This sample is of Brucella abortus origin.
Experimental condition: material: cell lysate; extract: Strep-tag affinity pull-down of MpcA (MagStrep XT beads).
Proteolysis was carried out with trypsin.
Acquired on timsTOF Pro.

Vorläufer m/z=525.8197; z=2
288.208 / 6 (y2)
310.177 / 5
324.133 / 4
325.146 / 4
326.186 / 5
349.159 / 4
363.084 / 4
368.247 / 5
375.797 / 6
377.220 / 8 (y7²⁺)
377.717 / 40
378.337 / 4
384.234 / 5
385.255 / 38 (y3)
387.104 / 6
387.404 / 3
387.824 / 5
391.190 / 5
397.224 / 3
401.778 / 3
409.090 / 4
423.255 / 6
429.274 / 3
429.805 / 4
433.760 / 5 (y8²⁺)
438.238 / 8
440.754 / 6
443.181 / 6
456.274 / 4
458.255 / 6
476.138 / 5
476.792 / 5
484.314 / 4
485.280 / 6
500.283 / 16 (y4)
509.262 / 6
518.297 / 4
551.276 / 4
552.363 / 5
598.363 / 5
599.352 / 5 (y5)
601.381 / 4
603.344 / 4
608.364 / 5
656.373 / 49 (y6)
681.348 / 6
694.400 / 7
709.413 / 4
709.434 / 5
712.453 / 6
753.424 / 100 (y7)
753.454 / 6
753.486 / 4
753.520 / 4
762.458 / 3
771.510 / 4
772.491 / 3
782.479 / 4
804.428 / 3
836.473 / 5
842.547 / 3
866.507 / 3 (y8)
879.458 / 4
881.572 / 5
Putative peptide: LALPGVDPIR (confidence 0.99)
Modifications: none
Chemical formula: C48H83N13O13
Calculated mass: 1049.6233 Da
Mass error: +1.4 ppm
Share of listed intensity explained: 44%
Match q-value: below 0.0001
From protein: Hydrolase, haloacid dehalogenase-like family (BruAb1_0873, Q57DP5)
Location: 63-72
Species: Brucella abortus
Observed mass: 1049.625 Da
Order not shown by the fragments: L1-A2, I9-R10